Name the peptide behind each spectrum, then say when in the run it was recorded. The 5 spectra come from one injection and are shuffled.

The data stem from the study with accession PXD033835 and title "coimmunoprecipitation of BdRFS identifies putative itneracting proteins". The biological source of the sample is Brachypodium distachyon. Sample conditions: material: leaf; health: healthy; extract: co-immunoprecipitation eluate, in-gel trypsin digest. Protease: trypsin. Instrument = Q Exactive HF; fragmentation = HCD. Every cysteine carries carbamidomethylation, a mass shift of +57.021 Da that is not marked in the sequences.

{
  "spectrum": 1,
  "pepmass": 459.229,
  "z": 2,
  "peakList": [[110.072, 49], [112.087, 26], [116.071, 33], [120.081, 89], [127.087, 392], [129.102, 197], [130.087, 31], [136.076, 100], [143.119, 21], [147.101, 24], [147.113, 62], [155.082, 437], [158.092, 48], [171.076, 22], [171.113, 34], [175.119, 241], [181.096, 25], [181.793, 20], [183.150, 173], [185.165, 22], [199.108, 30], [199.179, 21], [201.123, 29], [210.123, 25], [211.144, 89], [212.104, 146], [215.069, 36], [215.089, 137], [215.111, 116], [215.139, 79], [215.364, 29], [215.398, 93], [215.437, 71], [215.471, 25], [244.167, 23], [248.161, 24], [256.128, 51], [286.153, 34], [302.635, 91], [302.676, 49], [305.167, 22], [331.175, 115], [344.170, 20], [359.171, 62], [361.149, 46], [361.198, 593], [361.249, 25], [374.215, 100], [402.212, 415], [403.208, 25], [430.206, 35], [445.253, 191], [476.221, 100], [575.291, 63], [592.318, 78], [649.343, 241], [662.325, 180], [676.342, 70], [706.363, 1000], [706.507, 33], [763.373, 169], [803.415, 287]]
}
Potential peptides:
* GPTSVDWR [0.99]
What each peak is: 361.198 y2+; 155.082 b2+; 127.087 a2+; 175.119 y1+; 662.325 y5+; 763.373 y6+; 476.221 y3+; 575.291 y4+; 256.128 b3+; 158.092 y1-NH3+; 112.087 imm. R-NH3; 344.170 y2-NH3+
Elution time: 9.8 minutes

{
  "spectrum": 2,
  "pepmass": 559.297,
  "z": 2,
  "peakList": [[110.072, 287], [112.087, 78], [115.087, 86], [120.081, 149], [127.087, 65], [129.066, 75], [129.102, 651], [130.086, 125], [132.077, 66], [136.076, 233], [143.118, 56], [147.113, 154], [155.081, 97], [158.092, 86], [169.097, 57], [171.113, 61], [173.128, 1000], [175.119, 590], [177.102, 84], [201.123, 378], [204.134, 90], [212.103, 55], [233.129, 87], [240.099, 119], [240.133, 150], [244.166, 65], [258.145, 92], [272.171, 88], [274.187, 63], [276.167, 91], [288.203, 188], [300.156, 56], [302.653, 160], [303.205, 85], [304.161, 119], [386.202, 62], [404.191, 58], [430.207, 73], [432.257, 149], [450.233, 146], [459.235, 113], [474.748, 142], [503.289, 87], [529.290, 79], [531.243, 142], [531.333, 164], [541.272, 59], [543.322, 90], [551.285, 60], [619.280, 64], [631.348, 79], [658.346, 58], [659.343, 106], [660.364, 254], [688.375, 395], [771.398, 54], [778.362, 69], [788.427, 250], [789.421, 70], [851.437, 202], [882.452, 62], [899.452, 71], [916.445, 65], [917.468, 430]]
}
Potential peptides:
* SLEQEVKER [0.99]
What each peak is: 173.128 a2+; 175.119 y1+; 917.468 y7+; 201.123 b2+; 660.364 y5+; 788.427 y6+; 240.133 KE-H2O internal; 432.257 y3+; 450.233 y7-H2O++; 304.161 y2+; 459.235 y7++; 258.145 KE internal; 158.092 y1-NH3+; 112.087 imm. R-NH3; 899.452 y7-H2O+; 386.202 y6-NH3++; 771.398 y6-NH3+
Elution time: 6.0 minutes

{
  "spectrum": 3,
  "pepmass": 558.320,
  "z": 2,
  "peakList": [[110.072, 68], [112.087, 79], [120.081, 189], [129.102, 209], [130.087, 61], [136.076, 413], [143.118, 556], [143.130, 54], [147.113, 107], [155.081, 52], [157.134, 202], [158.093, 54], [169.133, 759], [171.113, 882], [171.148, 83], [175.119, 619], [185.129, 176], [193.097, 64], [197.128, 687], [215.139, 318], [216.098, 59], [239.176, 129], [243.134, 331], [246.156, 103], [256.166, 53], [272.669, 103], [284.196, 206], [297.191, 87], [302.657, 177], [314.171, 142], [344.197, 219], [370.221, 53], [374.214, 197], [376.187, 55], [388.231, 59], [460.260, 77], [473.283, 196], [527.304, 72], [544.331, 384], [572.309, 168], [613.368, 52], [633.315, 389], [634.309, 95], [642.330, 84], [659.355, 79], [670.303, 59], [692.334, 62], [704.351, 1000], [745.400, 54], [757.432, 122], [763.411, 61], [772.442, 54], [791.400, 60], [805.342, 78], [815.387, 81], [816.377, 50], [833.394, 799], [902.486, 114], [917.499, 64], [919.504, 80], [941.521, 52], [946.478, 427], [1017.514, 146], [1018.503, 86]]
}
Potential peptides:
* PVFLDGGVRR [0.99]
What each peak is: 169.133 a2+; 197.128 b2+; 175.119 y1+; 544.331 y5+; 344.197 b3+; 120.081 imm. F; 572.309 b5+; 902.486 y8-NH3+; 272.669 y5++; 642.330 y6-NH3+; 919.504 y8+; 112.087 imm. R-NH3; 659.355 y6+; 460.260 y8++; 527.304 y5-NH3+; 376.187 FLD internal; 772.442 y7+; 158.093 y1-NH3+; 370.221 GGVR internal; 941.521 b9+
Elution time: 18.5 minutes

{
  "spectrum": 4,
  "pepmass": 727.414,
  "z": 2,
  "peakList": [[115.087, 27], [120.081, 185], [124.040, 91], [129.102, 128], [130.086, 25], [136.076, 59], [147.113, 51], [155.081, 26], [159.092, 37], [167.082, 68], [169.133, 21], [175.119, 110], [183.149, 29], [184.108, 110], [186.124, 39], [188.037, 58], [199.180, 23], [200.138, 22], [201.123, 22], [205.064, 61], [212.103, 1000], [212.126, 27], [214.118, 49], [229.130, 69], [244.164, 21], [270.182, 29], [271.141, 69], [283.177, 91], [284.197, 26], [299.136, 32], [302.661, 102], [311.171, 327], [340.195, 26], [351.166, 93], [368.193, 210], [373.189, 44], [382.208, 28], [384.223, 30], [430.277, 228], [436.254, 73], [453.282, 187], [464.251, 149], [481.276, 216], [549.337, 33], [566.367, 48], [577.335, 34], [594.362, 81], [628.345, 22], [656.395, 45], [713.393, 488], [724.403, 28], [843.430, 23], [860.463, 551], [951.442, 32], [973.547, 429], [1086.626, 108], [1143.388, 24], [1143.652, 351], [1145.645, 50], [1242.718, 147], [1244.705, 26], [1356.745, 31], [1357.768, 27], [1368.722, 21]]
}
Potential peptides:
* PNVGLIFPADAIAR [0.99]
What each peak is: 212.103 b2+; 860.463 y8+; 713.393 y7+; 973.547 y9+; 1143.652 y11+; 311.171 b3+; 430.277 y4+; 481.276 b5+; 368.193 b4+; 453.282 a5+; 120.081 imm. F; 464.251 b5-NH3+; 1242.718 y12+; 184.108 a2+; 175.119 y1+; 1086.626 y10+; 351.166 b4-NH3+; 283.177 a3+; 594.362 b6+; 229.130 y2-NH3+; 271.141 NVG internal; 214.118 NV internal; 566.367 a6+; 186.124 NV-CO internal; 577.335 b6-NH3+; 384.223 NVGL internal; 270.182 VGL internal; 724.403 b7-NH3+; 284.197 GLI internal; 843.430 y8-NH3+
Elution time: 27.7 minutes

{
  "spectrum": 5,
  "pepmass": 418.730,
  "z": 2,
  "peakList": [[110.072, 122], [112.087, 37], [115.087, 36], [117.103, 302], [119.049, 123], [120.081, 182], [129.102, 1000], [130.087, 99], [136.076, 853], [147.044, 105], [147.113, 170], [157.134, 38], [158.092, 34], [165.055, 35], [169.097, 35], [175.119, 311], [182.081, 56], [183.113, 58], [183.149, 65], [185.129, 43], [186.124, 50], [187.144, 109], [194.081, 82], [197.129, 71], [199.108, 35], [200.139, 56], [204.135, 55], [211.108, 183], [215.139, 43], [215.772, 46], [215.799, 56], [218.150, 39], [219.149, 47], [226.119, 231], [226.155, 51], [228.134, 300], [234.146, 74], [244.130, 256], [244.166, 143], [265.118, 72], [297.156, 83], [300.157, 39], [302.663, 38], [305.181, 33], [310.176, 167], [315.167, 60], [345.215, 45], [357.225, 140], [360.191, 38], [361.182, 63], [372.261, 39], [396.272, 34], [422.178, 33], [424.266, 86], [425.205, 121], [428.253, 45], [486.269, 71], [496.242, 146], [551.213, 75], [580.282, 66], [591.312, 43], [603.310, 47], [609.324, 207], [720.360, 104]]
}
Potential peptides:
* VQLADKY [0.99]
What each peak is: 136.076 imm. Y; 228.134 b2+; 609.324 y5+; 211.108 b2-NH3+; 310.176 y2+; 496.242 y4+; 425.205 y3+; 720.360 y6-NH3+; 315.167 ADK internal; 182.081 y1+; 200.139 a2+; 428.253 LADK internal; 591.312 y5-H2O+; 300.157 LAD internal; 360.191 y6-H2O++
Elution time: 8.3 minutes